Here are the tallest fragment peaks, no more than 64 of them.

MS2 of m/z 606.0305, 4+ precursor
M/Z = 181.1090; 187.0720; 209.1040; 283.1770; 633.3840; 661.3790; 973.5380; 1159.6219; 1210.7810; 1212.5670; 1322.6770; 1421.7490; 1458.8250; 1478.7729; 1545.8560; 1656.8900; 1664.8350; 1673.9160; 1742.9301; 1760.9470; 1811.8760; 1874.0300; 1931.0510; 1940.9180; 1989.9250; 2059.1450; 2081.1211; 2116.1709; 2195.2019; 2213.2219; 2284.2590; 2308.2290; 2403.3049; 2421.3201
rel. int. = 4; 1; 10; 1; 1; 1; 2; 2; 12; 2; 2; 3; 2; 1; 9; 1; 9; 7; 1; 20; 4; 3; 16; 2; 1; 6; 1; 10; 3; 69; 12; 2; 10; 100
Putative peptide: YAKRAFVHWYVGEGM(ox)EEGEF
Probability correct: 90%
Calculated mass: 2420.0896 Da | Error: +1.4 ppm | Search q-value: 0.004 | Measured neutral mass: 2420.093 Da
What each peak is: b8 (973.5380), b9 (1159.6219), b10 (1322.6770), b11 (1421.7490), b12 (1478.7729), b14 (1664.8350), b15 (1811.8760), b16 (1940.9180)

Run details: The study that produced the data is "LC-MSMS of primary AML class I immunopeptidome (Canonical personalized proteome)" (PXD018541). The origin of the sample is Homo sapiens. Sample details: material: xenograft tumor from NSG mouse; clinical group: acute myeloid leukemia; extract: MHC class I peptides. Which protease was used? None; the peptides were measured undigested. Mass spectrometer: Q Exactive HF.